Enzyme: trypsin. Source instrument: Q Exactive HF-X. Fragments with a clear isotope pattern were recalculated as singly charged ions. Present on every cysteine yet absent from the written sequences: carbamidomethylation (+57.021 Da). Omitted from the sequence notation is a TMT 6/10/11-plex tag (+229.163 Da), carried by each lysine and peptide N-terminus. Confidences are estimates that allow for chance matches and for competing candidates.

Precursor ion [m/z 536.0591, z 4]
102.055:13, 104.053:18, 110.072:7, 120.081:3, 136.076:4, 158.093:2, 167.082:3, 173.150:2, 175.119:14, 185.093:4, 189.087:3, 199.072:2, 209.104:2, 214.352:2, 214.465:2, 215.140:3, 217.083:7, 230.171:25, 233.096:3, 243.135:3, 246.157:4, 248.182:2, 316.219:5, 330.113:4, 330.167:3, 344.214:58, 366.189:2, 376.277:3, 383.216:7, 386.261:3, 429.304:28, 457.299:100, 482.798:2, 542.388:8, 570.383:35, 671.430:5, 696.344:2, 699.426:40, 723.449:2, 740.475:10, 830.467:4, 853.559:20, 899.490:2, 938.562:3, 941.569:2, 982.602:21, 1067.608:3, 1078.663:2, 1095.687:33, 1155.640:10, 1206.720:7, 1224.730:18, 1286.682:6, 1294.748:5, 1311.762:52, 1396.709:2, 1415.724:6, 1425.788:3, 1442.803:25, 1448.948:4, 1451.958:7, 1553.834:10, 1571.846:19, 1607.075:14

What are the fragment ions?
175.119 [y1], 246.157 [y2], 383.216 [y3], 740.475 [y4], 853.559 [y5], 982.602 [y6], 1095.687 [y7], 1224.730 [y8], 1311.762 [y9], 1442.803 [y10], 1571.846 [y11], 344.214 [b1], 457.299 [b2], 570.383 [b3], 699.426 [b4], 830.467 [b5], 158.093 [y1-NH3], 366.189 [y3-NH3], 723.449 [y4-NH3], 482.798 [y6-H2O²⁺], 1078.663 [y7-NH3], 1206.720 [y8-H2O], 1425.788 [y10-NH3], 1553.834 [y11-H2O], 899.490 [b6-H2O], 316.219 [a1], 429.304 [a2], 542.388 [a3], 671.430 [a4], 189.087 [internal SE-CO], 199.072 [internal SE-H2O], 209.104 [internal HA], 215.140 [internal IE-CO], 217.083 [internal SE], 243.135 [internal IE], 330.167 [internal SEL], 102.055 [immonium E], 104.053 [immonium M], 110.072 [immonium H], 230.171 [intact tag]

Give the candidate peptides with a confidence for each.
NLIEMSELEIKHAR, probability 99%